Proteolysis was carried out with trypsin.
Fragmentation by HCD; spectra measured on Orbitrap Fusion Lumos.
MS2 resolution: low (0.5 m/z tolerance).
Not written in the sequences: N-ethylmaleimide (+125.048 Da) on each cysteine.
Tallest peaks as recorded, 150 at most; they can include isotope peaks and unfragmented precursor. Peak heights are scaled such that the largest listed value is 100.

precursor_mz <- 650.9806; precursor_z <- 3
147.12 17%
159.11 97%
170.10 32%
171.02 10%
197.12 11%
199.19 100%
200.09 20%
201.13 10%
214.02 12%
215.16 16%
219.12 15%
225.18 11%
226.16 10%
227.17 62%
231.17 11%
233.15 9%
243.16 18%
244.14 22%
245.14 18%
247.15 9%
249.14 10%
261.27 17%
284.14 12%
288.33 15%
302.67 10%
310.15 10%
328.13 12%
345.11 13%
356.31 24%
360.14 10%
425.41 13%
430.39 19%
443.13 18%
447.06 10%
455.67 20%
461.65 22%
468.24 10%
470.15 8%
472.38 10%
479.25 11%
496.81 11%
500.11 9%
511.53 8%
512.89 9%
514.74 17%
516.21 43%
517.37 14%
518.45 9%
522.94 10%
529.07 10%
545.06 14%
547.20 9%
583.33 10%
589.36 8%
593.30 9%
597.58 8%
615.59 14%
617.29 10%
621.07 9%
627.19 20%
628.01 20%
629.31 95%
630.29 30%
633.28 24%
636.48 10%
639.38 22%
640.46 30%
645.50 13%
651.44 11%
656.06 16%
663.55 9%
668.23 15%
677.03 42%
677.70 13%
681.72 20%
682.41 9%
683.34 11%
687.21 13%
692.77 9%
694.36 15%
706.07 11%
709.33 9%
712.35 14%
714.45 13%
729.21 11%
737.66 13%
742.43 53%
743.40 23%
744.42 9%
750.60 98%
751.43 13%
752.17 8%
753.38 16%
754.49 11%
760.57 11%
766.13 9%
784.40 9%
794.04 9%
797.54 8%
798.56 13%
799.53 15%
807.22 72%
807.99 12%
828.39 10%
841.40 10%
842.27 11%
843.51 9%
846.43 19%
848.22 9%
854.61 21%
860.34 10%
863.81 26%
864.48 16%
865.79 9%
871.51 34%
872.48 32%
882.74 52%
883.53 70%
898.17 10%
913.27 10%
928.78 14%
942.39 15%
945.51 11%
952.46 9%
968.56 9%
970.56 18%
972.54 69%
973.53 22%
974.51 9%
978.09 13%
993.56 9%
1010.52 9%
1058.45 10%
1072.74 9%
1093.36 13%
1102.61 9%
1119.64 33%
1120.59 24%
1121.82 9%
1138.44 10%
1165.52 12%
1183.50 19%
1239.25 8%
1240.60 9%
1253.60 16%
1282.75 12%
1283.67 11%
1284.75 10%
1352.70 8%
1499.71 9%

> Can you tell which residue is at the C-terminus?
Arginine (R)

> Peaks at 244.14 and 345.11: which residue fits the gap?
gap=100.97; residue=threonine (T); residue mass=101.05

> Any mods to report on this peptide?
No modification to report.

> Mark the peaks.
y2 288.33
y3 516.21
y4 629.31
y5 742.43
y6 871.51
y7 972.54
y8 1119.64
y13++ 854.61
y14++ 882.74
b2 244.14
b3 345.11
imm. W 159.11
y3 isotope 517.37
y4 isotope 630.29
y5 isotope 743.40
y7 isotope 973.53
y8 isotope 1120.59

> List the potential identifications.
WGTDEDKFTEILCLR 99%